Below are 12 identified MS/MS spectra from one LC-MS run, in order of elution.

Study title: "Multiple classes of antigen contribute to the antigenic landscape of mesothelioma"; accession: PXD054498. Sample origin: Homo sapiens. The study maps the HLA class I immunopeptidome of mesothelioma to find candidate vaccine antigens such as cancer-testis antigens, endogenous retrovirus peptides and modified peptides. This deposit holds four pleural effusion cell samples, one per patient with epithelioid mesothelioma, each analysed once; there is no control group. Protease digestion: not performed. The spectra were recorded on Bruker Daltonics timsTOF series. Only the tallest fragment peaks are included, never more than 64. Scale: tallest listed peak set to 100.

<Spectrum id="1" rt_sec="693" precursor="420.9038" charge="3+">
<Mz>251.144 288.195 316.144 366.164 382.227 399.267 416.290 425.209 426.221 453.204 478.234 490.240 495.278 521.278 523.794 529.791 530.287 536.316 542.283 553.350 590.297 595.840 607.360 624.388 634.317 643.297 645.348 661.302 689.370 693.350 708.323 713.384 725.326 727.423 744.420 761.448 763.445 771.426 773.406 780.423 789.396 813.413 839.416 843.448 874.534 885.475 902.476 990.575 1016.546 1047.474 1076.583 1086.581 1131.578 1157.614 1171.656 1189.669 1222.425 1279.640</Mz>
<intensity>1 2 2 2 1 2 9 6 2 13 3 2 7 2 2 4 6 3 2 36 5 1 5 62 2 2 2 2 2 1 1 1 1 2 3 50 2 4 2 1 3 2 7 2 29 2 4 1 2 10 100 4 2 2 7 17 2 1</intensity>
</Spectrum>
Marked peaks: 288.195 y(2) +LR, 416.290 y(3) +K, 553.350 y(4) +H, 624.388 y(5) +A, 761.448 y(6) +H, 874.534 y(7) +L, 495.278 y(8)++ +D, 1076.583 y(9) +S, 1189.669 y(10) +L, 1086.581 b(10), 399.267 y(3)-NH3, 536.316 y(4)-NH3, 607.360 y(5)-NH3, 744.420 y(6)-NH3, 529.791 y(9)-H2O++, 530.287 y(9)-NH3++, 1171.656 y(10)-H2O, 251.144 LH internal, 316.144 LSD internal, 453.204 SDLH internal
Rank 1: ALSDLHAHKLR
Assignment confidence: very high, 99%
Mods: none; Precursor mass error: -16.1 ppm; Order not fixed by the main ion series: none

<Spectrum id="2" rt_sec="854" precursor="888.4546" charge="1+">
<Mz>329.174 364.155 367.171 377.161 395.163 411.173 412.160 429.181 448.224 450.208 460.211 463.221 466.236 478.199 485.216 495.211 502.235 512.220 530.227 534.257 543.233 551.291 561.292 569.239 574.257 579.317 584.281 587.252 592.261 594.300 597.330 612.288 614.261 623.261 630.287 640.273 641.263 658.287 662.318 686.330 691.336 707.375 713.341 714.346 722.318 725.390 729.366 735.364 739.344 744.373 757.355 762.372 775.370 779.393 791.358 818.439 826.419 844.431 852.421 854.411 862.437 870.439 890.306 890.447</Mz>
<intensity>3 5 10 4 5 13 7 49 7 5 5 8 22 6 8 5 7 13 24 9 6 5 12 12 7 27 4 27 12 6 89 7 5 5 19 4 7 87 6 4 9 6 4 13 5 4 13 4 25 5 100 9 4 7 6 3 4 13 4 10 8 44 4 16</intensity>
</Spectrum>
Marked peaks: 597.330 y(6), 725.390 y(7) +Q, 429.181 b(3) +YQH, 530.227 b(4) +T, 587.252 b(5) +G, 658.287 b(6) +A, 757.355 b(7) +V, 579.317 y(6)-H2O, 707.375 y(7)-H2O, 512.220 b(4)-H2O, 569.239 b(5)-H2O, 640.273 b(6)-H2O, 641.263 b(6)-NH3, 739.344 b(7)-H2O, 502.235 a(4), 630.287 a(6), 729.366 a(7), 870.439 parent-H2O, 329.174 TGAV internal, 367.171 QHT internal
Rank 1: YQHTGAVL
Assignment confidence: very high, 99%
Mods: none; Precursor mass error: -3.1 ppm; Order not fixed by the main ion series: none

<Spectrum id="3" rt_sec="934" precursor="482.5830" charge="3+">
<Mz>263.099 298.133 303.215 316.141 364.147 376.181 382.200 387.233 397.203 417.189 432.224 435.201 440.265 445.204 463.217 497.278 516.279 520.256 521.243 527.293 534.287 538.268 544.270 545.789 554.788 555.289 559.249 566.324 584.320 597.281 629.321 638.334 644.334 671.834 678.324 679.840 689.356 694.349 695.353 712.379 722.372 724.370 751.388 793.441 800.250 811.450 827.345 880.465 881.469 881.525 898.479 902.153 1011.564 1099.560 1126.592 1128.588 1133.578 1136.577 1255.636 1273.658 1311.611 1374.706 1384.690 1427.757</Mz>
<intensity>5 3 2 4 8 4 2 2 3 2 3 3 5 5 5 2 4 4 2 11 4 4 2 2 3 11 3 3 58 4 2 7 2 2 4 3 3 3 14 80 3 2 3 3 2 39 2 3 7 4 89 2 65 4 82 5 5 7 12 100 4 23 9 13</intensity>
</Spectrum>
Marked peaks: 303.215 y(2) +KR, 440.265 y(3) +H, 584.320 y(5) +GS, 712.379 y(6) +Q, 811.450 y(7) +V, 898.479 y(8) +S, 1011.564 y(9) +L, 1126.592 y(10) +D, 1273.658 y(11) +F, 1374.706 y(12) +T, 695.353 y(6)-NH3, 793.441 y(7)-H2O, 880.465 y(8)-H2O, 497.278 y(9)-H2O++, 554.788 y(10)-H2O++, 555.289 y(10)-NH3++, 1255.636 y(11)-H2O, 263.099 FD internal, 364.147 TFD internal, 376.181 FDL internal, 463.217 FDLS internal
Rank 1: ATFDLSVQGSHKR
Assignment confidence: very high, 99%
Mods: none; Precursor mass error: -10.4 ppm; Order not fixed by the main ion series: G9-S10, K12-R13

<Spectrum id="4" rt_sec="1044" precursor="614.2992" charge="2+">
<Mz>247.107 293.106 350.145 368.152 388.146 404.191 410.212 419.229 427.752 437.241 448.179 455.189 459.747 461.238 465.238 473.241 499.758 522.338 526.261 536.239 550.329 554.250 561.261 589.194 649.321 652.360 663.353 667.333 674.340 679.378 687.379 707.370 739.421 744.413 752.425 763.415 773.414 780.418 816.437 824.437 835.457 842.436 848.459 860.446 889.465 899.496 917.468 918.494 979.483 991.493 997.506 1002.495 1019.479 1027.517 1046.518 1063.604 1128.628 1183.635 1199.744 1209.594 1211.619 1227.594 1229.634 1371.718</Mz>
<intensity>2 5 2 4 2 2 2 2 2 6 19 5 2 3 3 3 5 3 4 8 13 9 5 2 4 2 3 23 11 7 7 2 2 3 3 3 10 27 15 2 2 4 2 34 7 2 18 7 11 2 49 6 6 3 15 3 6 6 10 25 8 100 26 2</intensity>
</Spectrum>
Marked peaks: 448.179 y(3) +HEY, 561.261 y(4) +I, 674.340 y(5) +L, 773.414 y(6) +V, 860.446 y(7) +S, 997.506 y(8) +H, 368.152 b(3) +TEH, 455.189 b(4) +S, 554.250 b(5) +V, 667.333 b(6) +L, 780.418 b(7) +I, 917.468 b(8) +H, 1046.518 b(9) +E, 293.106 y(2)-H2O, 842.436 y(7)-H2O, 979.483 y(8)-H2O, 350.145 b(3)-H2O, 536.239 b(5)-H2O, 649.321 b(6)-H2O, 526.261 a(5), 752.425 a(7), 1227.594 parent, 437.241 HSVL internal
Rank 1: TEHSVLIHEY
Assignment confidence: very high, 99%
Mods: none; Precursor mass error: -7.6 ppm; Order not fixed by the main ion series: T1-E2

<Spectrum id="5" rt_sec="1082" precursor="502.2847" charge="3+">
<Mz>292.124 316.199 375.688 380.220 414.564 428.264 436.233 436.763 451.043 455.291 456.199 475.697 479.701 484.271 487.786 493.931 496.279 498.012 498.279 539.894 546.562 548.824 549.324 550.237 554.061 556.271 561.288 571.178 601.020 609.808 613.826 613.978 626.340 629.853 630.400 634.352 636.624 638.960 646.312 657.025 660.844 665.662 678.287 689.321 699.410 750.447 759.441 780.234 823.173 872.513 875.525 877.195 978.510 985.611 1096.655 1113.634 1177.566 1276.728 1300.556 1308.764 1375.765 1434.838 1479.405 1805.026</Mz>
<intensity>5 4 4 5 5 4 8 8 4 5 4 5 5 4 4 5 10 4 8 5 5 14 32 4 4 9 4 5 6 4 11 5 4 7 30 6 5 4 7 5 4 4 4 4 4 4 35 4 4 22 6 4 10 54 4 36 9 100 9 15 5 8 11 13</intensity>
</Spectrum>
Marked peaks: 630.400 y(6), 759.441 y(7) +E, 380.220 y(7)++, 872.513 y(8) +L, 436.763 y(8)++, 985.611 y(9) +I, 1113.634 y(10) +Q, 1276.728 y(11) +Y, 1375.765 y(12) +V, 428.264 y(4)-NH3, 1096.655 y(10)-NH3, 548.824 y(10)-NH3++, 629.853 y(11)-H2O++, 496.279 parent-H2O+++, 292.124 YQ internal, 484.271 QILE internal
Rank 1: EVYQILEKGAAKR
Assignment confidence: very high, 99%
Mods: none; Precursor mass error: -5.7 ppm; Order not fixed by the main ion series: K8-R13

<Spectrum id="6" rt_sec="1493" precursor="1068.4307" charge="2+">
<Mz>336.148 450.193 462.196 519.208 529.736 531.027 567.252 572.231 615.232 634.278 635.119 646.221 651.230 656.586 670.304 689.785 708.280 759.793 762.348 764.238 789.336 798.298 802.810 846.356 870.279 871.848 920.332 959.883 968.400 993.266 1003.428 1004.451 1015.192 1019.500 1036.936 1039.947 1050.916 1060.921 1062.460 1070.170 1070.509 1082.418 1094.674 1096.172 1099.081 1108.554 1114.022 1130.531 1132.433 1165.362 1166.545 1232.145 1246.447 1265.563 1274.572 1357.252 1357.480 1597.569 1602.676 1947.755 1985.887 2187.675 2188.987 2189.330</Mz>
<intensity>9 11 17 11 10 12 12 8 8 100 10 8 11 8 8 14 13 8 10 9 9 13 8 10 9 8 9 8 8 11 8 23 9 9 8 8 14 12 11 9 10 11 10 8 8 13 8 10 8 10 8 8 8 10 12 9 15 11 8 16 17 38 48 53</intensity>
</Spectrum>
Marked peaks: 336.148 y(3) +YGP, 450.193 y(4) +N, 634.278 y(6) +PS, 762.348 y(7) +Q, 1004.451 y(9) +NQ, 651.230 b(6), 798.298 b(7) +F, 1132.433 b(10) +GNY, 1246.447 b(11) +N, 519.208 y(5)-H2O, 1357.480 b(12)-NH3, 462.196 PSNY internal
Rank 1: SGNYNDFGNYNQQPSNYGP
Assignment confidence: high, 90%
Mods: none; Precursor mass error: -6.9 ppm; Order not fixed by the main ion series: S1-D6, G8-Y10, P14-S15, Y17-P19

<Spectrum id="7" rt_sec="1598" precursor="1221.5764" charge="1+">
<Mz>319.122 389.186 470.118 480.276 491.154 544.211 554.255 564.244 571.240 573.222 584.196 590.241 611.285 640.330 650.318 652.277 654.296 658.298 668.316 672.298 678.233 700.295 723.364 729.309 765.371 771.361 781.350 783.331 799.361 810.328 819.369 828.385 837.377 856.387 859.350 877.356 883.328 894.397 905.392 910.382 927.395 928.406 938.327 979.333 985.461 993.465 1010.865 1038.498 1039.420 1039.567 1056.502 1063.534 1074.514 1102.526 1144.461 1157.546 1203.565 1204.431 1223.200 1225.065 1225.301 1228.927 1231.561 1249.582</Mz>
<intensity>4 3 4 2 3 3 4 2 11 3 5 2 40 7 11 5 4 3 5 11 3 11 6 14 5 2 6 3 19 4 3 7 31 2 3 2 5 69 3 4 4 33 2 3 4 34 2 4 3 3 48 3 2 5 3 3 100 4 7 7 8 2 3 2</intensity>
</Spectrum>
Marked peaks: 554.255 y(4), 837.377 y(7) +PEG, 894.397 y(8) +G, 993.465 y(9) +V, 611.285 b(6), 668.316 b(7) +G, 799.361 b(8) +M, 928.406 b(9) +E, 1056.502 b(10) +K, 819.369 y(7)-H2O, 877.356 y(8)-NH3, 1074.514 y(10)-H2O, 650.318 b(7)-H2O, 781.350 b(8)-H2O, 910.382 b(9)-H2O, 1038.498 b(10)-H2O, 640.330 a(7), 771.361 a(8), 1203.565 parent-H2O, 389.186 MEK internal, 544.211 PEGME internal, 672.298 PEGMEK internal
Rank 1: EVVGPEGMEKF
Assignment confidence: very high, 99%
Mods: none; Precursor mass error: -4.6 ppm; Order not fixed by the main ion series: E1-V2, P5-E6

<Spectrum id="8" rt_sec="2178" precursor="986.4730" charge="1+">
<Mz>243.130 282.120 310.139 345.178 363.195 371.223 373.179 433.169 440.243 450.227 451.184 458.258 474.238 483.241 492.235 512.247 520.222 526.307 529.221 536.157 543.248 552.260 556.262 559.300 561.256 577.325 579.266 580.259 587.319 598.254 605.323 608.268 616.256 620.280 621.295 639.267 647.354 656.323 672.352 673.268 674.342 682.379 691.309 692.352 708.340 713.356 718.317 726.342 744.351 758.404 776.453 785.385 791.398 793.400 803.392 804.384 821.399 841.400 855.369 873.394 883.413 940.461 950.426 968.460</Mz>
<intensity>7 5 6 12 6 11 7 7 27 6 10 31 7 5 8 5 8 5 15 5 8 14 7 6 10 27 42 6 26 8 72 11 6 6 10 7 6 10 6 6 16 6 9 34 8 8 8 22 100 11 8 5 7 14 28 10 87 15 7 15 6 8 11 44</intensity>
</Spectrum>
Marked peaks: 529.221 y(4), 616.256 y(5) +S, 744.351 y(6) +K, 873.394 y(7) +E, 243.130 b(2) +LE, 371.223 b(3) +K, 458.258 b(4) +S, 605.323 b(5) +F, 692.352 b(6) +S, 821.399 b(7) +E, 598.254 y(5)-H2O, 726.342 y(6)-H2O, 855.369 y(7)-H2O, 440.243 b(4)-H2O, 587.319 b(5)-H2O, 674.342 b(6)-H2O, 803.392 b(7)-H2O, 804.384 b(7)-NH3, 577.325 a(5), 793.400 a(7), 968.460 parent-H2O, 345.178 EKS internal, 363.195 KSF internal, 450.227 KSFS internal, 451.184 SFSE internal, 492.235 EKSF internal
Rank 1: LEKSFSEF
Assignment confidence: very high, 99%
Mods: none; Precursor mass error: -10.1 ppm; Order not fixed by the main ion series: none

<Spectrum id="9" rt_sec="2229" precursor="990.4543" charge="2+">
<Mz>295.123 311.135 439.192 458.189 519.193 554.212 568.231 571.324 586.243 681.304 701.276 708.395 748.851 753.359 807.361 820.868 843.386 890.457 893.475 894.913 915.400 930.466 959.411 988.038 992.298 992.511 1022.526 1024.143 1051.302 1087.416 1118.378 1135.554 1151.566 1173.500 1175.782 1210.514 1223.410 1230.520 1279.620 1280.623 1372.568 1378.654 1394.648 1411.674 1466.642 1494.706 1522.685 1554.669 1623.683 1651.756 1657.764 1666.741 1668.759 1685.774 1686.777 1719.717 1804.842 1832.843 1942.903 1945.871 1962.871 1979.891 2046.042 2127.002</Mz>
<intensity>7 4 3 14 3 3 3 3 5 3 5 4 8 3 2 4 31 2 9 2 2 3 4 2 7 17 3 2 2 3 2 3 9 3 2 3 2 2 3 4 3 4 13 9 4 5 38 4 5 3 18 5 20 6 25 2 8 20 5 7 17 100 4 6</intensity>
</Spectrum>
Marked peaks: 295.123 y(2) +FE, 458.189 y(3) +Y, 586.243 y(4) +Q, 701.276 y(5) +D, 1087.416 y(8) +EEQ, 708.395 b(7), 893.475 b(9) +GQ, 1022.526 b(10) +E, 1151.566 b(11) +E, 1279.620 b(12) +Q, 1394.648 b(13) +D, 1522.685 b(14) +Q, 1685.774 b(15) +Y, 843.386 b(15)++, 1832.843 b(16) +F, 568.231 y(4)-H2O, 753.359 b(14)-NH3++, 1668.759 b(15)-NH3, 1494.706 a(14), 1657.764 a(15), 1804.842 a(16), 1979.891 parent, 439.192 QYF internal, 1280.623 b(12) isotope
Rank 1: SLLSGLHGQEEQDQYFE
Assignment confidence: very high, 99%
Mods: none; Precursor mass error: +1.6 ppm; Order not fixed by the main ion series: S1-H7, G8-Q9

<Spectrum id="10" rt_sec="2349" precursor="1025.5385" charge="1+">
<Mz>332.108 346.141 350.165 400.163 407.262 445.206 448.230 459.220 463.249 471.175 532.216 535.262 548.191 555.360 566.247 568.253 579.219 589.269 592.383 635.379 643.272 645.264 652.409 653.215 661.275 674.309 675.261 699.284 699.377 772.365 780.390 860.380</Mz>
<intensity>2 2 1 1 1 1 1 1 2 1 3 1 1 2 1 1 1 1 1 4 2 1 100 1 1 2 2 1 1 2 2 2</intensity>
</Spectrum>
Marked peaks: 555.360 y(5), 652.409 y(6) +P, 471.175 b(4), 568.253 b(5) +P, 780.390 b(7) +IV, 635.379 y(6)-NH3, 346.141 a(3), 407.262 PPIV internal
Rank 1: [Gln->pyro-Glu]-QFDPPIVAR
Assignment confidence: high, 95%
Mods: cyclisation to pyroglutamate on the N-terminus; Precursor mass error: -2.9 ppm; Order not fixed by the main ion series: Q1-D3, I6-V7, A8-R9

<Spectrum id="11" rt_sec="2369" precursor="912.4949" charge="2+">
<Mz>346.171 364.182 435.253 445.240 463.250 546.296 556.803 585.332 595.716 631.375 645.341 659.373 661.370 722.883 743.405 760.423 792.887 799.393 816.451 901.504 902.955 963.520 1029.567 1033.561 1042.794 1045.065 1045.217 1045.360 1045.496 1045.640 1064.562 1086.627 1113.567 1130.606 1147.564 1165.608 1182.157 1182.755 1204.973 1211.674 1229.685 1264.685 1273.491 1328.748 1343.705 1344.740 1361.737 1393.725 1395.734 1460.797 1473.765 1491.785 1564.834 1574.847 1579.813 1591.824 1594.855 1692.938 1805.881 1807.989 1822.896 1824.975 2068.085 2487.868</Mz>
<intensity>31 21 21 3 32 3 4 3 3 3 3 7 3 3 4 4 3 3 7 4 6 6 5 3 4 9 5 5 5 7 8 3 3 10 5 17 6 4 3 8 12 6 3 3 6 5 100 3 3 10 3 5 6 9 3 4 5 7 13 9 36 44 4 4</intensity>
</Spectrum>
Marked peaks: 816.451 y(7), 963.520 y(8) +F, 1064.562 y(9) +T, 1165.608 y(10) +T, 1264.685 y(11) +V, 1361.737 y(12) +P, 1460.797 y(13) +V, 364.182 b(3) +VTY, 463.250 b(4) +V, 659.373 b(6) +PV, 760.423 b(7) +T, 1491.785 b(13), 1343.705 y(12)-H2O, 346.171 b(3)-H2O, 445.240 b(4)-H2O, 1574.847 b(14)-H2O, 435.253 a(4), 631.375 a(6), 546.296 PVTTF internal
Rank 1: VTYVPVTTFKNLQTVN
Assignment confidence: very high, 99%
Mods: none; Precursor mass error: -4.2 ppm; Order not fixed by the main ion series: V1-Y3, K10-Q13, T14-N16

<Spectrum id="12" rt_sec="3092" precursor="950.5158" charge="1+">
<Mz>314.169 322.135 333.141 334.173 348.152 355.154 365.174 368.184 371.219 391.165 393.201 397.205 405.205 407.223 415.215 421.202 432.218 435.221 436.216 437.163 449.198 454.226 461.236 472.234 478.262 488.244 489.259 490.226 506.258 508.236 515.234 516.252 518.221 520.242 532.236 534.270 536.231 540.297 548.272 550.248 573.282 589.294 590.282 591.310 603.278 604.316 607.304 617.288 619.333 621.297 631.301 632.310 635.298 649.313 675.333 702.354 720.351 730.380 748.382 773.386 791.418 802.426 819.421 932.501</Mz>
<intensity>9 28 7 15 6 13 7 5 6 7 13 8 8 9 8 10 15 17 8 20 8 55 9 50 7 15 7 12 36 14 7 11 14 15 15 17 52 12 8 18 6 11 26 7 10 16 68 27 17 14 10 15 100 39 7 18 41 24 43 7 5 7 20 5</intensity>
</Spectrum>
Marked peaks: 314.169 b(3) +DVV, 415.215 b(4) +T, 472.234 b(5) +G, 635.298 b(6) +Y, 748.382 b(7) +L, 819.421 b(8) +A, 397.205 b(4)-H2O, 454.226 b(5)-H2O, 617.288 b(6)-H2O, 607.304 a(6), 791.418 a(8), 932.501 parent-H2O, 322.135 TGY internal, 334.173 GYL internal, 405.205 GYLA internal, 421.202 VTGY internal, 435.221 TGYL internal
Rank 1: DVVTGYLAL
Assignment confidence: very high, 99%
Mods: none; Precursor mass error: -3.7 ppm; Order not fixed by the main ion series: D1-V3